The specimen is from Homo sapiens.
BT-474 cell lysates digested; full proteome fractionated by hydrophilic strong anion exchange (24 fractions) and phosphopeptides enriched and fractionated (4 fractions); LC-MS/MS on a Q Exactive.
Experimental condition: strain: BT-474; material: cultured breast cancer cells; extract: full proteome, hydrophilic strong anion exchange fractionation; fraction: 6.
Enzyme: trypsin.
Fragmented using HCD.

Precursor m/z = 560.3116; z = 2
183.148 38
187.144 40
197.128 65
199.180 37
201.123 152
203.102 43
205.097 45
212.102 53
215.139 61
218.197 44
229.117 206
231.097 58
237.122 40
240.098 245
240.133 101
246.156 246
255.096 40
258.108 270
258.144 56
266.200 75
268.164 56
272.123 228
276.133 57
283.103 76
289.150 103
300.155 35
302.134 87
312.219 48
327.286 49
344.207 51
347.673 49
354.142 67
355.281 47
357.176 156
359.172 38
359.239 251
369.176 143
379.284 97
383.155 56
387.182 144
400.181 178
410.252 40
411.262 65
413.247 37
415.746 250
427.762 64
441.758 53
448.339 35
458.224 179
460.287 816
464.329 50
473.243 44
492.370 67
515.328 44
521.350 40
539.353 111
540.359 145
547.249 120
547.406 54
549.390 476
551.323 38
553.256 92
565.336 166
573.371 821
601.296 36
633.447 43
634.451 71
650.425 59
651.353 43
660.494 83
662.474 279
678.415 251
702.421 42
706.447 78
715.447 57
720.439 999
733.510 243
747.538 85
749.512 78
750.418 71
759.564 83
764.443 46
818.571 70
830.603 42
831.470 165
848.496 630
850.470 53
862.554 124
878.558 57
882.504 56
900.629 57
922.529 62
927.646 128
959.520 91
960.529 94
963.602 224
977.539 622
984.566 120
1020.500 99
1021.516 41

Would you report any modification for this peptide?
Yes. What should be reported: carbamylation on the N-terminus.

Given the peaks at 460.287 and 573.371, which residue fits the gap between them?
Difference 113.084, in line with leucine or isoleucine (L/I) (residue mass 113.084).

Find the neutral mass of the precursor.
Result 1118.609 Da; calc: (m/z − 1.00728) × 2.

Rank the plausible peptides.
[+43.0058]-VEQFLTIAR, 99%

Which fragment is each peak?
246.156 y2, 359.239 y3, 460.287 y4, 573.371 y5, 720.439 y6, 848.496 y7, 977.539 y8, 272.123 b2, 400.181 b3, 547.249 b4, 702.421 y6-H2O, 831.470 y7-NH3, 415.746 y7-H2O++, 959.520 y8-H2O, 383.155 b3-NH3, 187.144 internal LT-CO, 197.128 internal LT-H2O, 215.139 internal LT, 240.098 internal EQ-H2O, 258.108 internal EQ, 276.133 internal QF, 960.529 y8-H2O isotope

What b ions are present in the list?
b2, b3 and b4.

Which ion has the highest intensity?
m/z 720.439 = y6; the last 6 residues (FLTIAR), charge 1+.

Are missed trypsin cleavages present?
Count: 0.